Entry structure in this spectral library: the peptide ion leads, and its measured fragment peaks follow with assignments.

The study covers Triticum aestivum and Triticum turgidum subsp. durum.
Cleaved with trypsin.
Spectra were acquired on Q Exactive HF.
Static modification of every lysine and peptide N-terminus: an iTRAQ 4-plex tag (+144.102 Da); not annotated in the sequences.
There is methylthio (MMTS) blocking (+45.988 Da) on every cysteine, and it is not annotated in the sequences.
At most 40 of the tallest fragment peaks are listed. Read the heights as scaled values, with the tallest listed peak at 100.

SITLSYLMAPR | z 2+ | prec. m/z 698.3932
101.070: 7
110.071: 8
113.433: 5
120.080: 18
136.075: 15 = imm(Y)
145.109: 24 = intact tag
159.091: 8
175.119: 9 = y1+
180.052: 6
204.147: 12 = a1+
227.213: 44
231.140: 6
231.214: 88
239.095: 8
255.145: 15 = y2-NH3+
272.171: 10 = y2+
291.038: 6
291.214: 20
345.224: 13 = b2+
364.182: 8 = int. LSY
428.262: 18 = b3-H2O+
463.272: 36
474.242: 12 = y4+
532.319: 15
647.344: 9
710.693: 9
837.423: 54 = y7+
940.862: 9
950.501: 27 = y8+
1051.554: 55 = y9+
1164.628: 16 = y10+
1251.666: 100
Chance of being right: 99%

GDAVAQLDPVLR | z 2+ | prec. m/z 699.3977
101.071: 4 = imm(Q)
129.102: 3
136.076: 3
175.118: 18 = y1+
197.129: 4 = int. PV
227.213: 16
231.214: 16
233.221: 17
246.156: 3
261.155: 4
271.177: 4 = y2-NH3+
313.150: 5
317.157: 22 = b2+
347.263: 3
360.199: 5 = a3+
388.194: 36 = b3+
403.253: 3
416.261: 8
459.269: 10 = a4+
467.298: 6 = y4-NH3+
484.322: 100 = y4+
487.262: 29 = b4+
544.320: 6
558.298: 14 = b5+
615.351: 8
686.358: 13 = b6+
729.394: 12
799.439: 4 = b7+
810.404: 3
840.478: 7
857.451: 8
911.525: 30 = y8+
914.464: 21 = b8+
972.483: 10
1010.600: 7 = y9+
1081.635: 13 = y10+
1085.559: 3
1172.584: 4
1253.685: 19
1397.785: 79 = prec+
Chance of being right: 99%